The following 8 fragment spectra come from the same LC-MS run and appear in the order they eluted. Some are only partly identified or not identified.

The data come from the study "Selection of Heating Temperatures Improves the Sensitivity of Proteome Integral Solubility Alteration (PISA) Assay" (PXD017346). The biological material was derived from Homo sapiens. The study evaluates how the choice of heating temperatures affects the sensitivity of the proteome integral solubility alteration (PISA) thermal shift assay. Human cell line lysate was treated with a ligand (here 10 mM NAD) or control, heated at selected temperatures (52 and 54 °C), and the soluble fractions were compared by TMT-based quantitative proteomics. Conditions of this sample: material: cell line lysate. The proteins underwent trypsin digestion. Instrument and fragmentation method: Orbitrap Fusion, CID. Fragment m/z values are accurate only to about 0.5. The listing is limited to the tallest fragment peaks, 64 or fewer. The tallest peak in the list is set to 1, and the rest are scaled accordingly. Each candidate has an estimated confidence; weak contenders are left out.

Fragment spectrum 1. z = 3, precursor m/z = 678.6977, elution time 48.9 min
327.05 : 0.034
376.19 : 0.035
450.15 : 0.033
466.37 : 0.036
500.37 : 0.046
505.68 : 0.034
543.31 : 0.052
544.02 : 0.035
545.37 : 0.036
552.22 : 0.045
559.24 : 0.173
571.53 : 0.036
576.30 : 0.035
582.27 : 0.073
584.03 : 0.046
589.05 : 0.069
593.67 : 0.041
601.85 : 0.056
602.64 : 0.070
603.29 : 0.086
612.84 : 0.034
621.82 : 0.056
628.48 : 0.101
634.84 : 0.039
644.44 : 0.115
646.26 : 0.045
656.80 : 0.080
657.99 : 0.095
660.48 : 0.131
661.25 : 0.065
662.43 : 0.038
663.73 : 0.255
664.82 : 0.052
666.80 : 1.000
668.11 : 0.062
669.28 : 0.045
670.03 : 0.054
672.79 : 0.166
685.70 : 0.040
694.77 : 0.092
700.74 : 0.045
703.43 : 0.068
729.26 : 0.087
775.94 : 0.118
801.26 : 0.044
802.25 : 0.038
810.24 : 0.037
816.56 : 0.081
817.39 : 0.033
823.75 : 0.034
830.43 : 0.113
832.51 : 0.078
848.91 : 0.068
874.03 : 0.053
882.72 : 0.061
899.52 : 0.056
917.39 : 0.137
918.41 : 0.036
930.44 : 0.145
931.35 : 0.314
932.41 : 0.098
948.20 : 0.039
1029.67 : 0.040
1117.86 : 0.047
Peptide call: (tmt)-LFVGGLDWSTTQET(-h2o)LR
Estimated confidence: 65%
Close rivals: (tmt)-LFVGGLDWSTTQE(-h2o)TLR (prob. 10%); (tmt)-LFVGGLDWST(-h2o)TQETLR (prob. 5%); (tmt)-LFVGGLDWSTT(-h2o)QETLR (prob. 5%)
Too few site-determining ions to place the modification firmly.
Organism: Homo sapiens
Labelled peaks, taking the likeliest candidate: {"500.37": "y4", "729.26": "y6", "830.43": "y7", "917.39": "y8", "552.22": "y9^2", "666.80": "y11^2", "646.26": "b4", "703.43": "b5", "816.56": "b6", "931.35": "b7", "559.24": "b8^2", "603.29": "b9^2", "930.44": "b15^2", "644.44": "b10-H2O^2", "628.48": "y5 or b4-H2O", "694.77": "y12^2 or b11-H2O^2", "672.79": "precursor-H2O^3", "817.39": "b6+i", "918.41": "y8+i", "932.41": "b7+i"}

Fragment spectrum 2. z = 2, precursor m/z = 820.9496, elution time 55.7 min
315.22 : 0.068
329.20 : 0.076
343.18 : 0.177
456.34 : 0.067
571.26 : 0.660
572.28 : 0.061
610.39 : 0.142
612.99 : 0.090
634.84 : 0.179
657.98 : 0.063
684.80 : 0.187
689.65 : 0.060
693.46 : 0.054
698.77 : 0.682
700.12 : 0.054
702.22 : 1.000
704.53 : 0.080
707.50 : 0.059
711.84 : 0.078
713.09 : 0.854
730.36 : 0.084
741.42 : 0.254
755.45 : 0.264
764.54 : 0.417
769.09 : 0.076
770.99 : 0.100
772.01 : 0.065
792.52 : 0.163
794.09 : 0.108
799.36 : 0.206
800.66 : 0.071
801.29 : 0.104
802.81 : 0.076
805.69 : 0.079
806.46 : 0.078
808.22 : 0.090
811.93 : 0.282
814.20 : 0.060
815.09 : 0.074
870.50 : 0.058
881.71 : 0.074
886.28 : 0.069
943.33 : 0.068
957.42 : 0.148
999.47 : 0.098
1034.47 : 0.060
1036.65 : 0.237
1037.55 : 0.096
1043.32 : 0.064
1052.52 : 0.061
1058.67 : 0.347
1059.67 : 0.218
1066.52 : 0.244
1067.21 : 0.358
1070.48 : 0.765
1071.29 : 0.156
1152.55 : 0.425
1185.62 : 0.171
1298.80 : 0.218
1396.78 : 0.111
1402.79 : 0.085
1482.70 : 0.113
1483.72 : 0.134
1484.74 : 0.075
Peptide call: (tmt)-LLDISASSTEQIL and a sodium ion in place of a proton (+21.982 Da), position not fixed by the fragments
Estimated confidence: 90%
Organism: Homo sapiens
Labelled peaks: {"799.36": "y7", "870.50": "y8", "957.42": "y9", "1070.48": "y10", "1185.62": "y11", "1298.80": "y12", "343.18": "b1", "456.34": "b2", "571.26": "b3", "1396.78": "b11", "1052.52": "y10-H2O", "315.22": "a1", "811.93": "precursor-H2O^2", "572.28": "b3+i", "1071.29": "y10+i"}

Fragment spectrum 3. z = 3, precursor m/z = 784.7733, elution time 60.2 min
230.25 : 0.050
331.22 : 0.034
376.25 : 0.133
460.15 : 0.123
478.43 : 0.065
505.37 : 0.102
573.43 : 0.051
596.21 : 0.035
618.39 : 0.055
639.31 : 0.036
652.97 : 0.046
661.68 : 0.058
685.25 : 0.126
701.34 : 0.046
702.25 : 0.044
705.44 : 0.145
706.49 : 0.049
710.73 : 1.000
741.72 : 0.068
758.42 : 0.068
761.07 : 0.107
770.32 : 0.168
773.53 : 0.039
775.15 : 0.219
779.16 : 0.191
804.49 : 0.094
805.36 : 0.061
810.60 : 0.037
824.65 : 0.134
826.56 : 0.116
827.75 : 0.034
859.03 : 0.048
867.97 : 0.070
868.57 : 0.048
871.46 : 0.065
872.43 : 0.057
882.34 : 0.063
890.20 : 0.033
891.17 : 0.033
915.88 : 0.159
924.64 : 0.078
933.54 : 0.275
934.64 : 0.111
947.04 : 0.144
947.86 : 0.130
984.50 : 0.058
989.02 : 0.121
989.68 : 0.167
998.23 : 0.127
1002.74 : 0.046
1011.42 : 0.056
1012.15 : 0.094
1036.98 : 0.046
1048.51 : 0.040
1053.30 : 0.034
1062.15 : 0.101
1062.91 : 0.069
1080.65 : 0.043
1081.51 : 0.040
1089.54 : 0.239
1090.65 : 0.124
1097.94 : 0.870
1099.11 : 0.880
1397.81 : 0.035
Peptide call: (tmt)-TELQGLIGQLDEVSLEK(tmt) with a sodium ion in place of a proton (+21.982 Da) (unlocalised)
Estimated confidence: 90%
Organism: Homo sapiens
Labelled peaks: {"376.25": "y1", "505.37": "y2", "618.39": "y3", "705.44": "y4", "804.49": "y5", "933.54": "y6", "685.25": "y10^2", "826.56": "y13^2", "947.04": "y15^2", "331.22": "b1", "460.15": "b2", "573.43": "b3", "758.42": "b5", "871.46": "b6", "984.50": "b7", "710.73": "b11^2", "775.15": "b12^2", "824.65": "b13^2", "867.97": "b14^2", "924.64": "b15^2", "989.02": "b16^2", "859.03": "b14-H2O^2", "779.16": "precursor-H2O^3", "706.49": "y4+i", "805.36": "y5+i", "934.64": "y6+i"}

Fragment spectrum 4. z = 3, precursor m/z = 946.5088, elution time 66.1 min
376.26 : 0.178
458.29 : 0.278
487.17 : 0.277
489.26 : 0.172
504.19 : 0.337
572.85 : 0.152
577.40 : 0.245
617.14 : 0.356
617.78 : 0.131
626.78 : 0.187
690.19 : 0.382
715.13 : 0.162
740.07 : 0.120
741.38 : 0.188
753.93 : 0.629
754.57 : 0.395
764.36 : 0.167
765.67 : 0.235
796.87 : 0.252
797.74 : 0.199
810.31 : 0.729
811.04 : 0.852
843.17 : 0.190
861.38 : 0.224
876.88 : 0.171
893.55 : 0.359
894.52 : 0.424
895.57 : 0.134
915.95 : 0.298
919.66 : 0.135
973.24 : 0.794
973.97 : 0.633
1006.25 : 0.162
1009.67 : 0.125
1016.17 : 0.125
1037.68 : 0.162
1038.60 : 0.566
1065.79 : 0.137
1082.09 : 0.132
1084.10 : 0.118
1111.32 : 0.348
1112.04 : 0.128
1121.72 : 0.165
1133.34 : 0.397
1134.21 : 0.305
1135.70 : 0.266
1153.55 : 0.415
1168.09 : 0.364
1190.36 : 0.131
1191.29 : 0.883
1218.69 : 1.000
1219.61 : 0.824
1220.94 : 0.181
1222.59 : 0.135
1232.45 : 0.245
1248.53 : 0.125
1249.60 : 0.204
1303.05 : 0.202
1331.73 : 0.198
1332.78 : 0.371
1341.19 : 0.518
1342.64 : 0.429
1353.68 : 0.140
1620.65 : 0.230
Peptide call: (tmt)-IN(deam)DRFEFPEQLPLDEFLQK(tmt)
Estimated confidence: 95%
Theoretical neutral mass: 2836.5053 Da
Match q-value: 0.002
Organism: Homo sapiens
Labelled peaks: {"376.26": "y1", "504.19": "y2", "764.36": "y4", "893.55": "y5", "1121.72": "y7", "1218.69": "y8", "1331.73": "y9", "1133.34": "y16^2", "1248.53": "y18^2", "458.29": "b2", "1249.60": "b8", "690.19": "b9^2", "753.93": "b10^2", "810.31": "b11^2", "915.95": "b13^2", "973.24": "b14^2", "1037.68": "b15^2", "1111.32": "b16^2", "1168.09": "b17^2", "1222.59": "b18-H2O^2", "1219.61": "y8+i"}

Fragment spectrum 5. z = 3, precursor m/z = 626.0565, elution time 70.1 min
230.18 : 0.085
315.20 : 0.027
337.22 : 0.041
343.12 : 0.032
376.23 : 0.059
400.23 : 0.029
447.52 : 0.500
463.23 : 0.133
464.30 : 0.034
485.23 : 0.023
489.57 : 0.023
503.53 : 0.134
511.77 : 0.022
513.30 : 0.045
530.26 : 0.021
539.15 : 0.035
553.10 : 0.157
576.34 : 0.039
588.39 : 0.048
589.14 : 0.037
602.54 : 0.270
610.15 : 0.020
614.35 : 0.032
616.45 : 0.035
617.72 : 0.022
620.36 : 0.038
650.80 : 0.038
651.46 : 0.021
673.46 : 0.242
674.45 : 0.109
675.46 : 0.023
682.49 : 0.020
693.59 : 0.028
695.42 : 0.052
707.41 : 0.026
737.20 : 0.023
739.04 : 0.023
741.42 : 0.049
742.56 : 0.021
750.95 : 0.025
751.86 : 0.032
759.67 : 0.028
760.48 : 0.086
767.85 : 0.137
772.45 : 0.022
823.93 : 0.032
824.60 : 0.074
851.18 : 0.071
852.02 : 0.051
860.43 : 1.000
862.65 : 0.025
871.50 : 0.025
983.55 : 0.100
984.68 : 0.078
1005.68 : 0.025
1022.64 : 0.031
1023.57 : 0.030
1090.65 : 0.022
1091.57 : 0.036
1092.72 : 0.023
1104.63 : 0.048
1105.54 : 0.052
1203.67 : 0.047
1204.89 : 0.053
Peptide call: (tmt)-LGLDILEVVPISK(tmt) + a sodium ion in place of a proton (+21.982 Da) (site open)
Estimated confidence: 90%
Organism: Homo sapiens
Labelled peaks: {"376.23": "y1", "463.23": "y2", "576.34": "y3", "673.46": "y4", "337.22": "y4^2", "772.45": "y5", "871.50": "y6", "1022.64": "y7", "511.77": "y7^2", "682.49": "y10^2", "739.04": "y11^2", "767.85": "y12^2", "343.12": "b1", "400.23": "b2", "513.30": "b3", "741.42": "b5", "503.53": "b7^2", "1104.63": "b8", "553.10": "b8^2", "1203.67": "b9", "602.54": "b9^2", "650.80": "b10^2", "707.41": "b11^2", "750.95": "b12^2", "315.20": "a1", "485.23": "a3", "464.30": "y2+i", "674.45": "y4+i", "742.56": "b5+i"}

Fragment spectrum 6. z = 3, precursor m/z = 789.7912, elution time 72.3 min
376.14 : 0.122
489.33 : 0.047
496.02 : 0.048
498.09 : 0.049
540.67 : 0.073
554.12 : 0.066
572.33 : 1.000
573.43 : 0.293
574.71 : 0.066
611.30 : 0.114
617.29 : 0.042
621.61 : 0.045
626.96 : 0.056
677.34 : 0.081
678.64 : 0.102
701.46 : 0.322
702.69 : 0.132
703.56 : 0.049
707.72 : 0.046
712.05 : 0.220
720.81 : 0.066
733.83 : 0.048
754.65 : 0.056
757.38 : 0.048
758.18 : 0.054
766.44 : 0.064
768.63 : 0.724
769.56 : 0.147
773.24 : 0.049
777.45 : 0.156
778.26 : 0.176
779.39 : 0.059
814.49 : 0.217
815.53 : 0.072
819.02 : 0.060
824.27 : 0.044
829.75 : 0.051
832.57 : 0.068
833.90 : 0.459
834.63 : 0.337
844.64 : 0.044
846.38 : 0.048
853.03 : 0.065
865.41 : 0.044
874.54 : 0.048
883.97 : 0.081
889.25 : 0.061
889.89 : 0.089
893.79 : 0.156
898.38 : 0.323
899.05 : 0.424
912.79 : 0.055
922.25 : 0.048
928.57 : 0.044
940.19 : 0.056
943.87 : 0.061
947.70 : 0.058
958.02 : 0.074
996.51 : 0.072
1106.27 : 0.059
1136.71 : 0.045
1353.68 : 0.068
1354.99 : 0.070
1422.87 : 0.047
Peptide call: (tmt)-FSLNYN(deam)TGLISILEPVK(tmt)
Estimated confidence: 50%
Close rivals: (tmt)-FSLN(deam)YNTGLISILEPVK(tmt) (prob. 30%)
Too few site-determining ions to place the modification firmly.
Labelled peaks, taking the likeliest candidate: {"376.14": "y1", "572.33": "y3", "701.46": "y4", "814.49": "y5", "757.38": "y12^2", "1353.68": "b10", "677.34": "b10^2", "720.81": "b11^2", "777.45": "b12^2", "833.90": "b13^2", "898.38": "b14^2", "712.05": "b11-H2O^2", "768.63": "b12-H2O^2", "889.89": "b14-H2O^2 or b14-NH3^2", "573.43": "y3+i", "815.53": "y5+i"}

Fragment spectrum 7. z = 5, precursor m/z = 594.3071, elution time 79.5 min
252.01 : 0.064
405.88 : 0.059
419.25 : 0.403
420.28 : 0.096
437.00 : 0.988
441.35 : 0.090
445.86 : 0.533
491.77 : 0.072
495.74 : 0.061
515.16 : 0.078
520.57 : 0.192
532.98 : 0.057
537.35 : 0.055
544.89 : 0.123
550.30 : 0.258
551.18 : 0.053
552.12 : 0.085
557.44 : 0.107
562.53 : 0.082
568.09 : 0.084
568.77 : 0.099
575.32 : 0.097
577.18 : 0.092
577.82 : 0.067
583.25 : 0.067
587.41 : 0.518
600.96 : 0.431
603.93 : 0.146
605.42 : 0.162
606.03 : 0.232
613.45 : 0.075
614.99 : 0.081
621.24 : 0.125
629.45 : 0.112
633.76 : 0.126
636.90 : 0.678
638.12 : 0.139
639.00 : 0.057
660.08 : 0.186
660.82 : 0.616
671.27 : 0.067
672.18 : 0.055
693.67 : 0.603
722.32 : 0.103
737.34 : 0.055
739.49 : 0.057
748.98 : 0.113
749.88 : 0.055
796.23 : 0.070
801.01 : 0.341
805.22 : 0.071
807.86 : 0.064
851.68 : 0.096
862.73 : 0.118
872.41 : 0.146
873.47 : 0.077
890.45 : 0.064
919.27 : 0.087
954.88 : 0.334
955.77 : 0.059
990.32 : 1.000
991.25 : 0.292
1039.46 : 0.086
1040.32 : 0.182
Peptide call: (tmt)-HSQDLAFLSMLNDIAAVPATAMPFR plus a sodium ion in place of a proton (+21.982 Da), site not determined
Estimated confidence: 90%
Organism: Homo sapiens
Labelled peaks: {"419.25": "y3", "550.30": "y4", "621.24": "y5", "722.32": "y6", "890.45": "y8", "445.86": "y8^2", "805.22": "y15^2", "405.88": "b5^2", "441.35": "b6^2", "614.99": "b9^2", "862.73": "b13^2", "919.27": "b14^2", "954.88": "b15^2", "990.32": "b16^2", "1039.46": "b17^2", "872.41": "y8-H2O", "739.49": "y14-H2O^2", "420.28": "y3+i", "551.18": "y4+i"}

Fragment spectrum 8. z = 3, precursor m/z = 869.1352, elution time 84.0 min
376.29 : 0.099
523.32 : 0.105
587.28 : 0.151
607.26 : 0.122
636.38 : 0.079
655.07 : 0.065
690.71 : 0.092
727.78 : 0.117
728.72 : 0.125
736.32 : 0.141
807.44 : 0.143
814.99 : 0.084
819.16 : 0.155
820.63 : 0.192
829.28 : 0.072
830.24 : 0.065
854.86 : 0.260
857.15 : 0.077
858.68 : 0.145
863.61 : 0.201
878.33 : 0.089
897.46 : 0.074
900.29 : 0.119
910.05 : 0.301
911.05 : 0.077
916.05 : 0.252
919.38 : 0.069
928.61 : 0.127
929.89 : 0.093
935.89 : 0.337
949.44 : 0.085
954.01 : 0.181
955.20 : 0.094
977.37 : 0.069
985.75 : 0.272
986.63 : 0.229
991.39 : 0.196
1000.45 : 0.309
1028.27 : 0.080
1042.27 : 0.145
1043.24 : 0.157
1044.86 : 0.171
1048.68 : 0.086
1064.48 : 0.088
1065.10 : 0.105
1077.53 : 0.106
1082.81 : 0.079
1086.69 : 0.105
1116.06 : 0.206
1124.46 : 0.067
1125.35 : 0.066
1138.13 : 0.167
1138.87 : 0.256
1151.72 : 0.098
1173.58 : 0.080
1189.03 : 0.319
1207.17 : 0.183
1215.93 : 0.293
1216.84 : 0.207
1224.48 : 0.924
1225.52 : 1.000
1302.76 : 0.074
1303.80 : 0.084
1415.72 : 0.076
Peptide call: (tmt)-TFEEAAAQLLESSVQNLFK(tmt) plus a sodium ion in place of a proton (+21.982 Da), site not determined
Estimated confidence: 90%
Organism: Homo sapiens
Labelled peaks: {"376.29": "y1", "523.32": "y2", "636.38": "y3", "1151.72": "y8", "1302.76": "y9", "1415.72": "y10", "829.28": "y12^2", "900.29": "y14^2", "935.89": "y15^2", "1000.45": "y16^2", "1138.13": "y18^2", "607.26": "b3", "736.32": "b4", "807.44": "b5", "949.44": "b7", "1077.53": "b8", "1303.80": "b10", "727.78": "b11^2", "814.99": "b13^2", "928.61": "b15^2", "985.75": "b16^2", "1042.27": "b17^2", "1116.06": "b18^2", "1173.58": "b9-NH3", "919.38": "b15-H2O^2", "878.33": "b6 or y5", "1064.48": "y7 or y17^2"}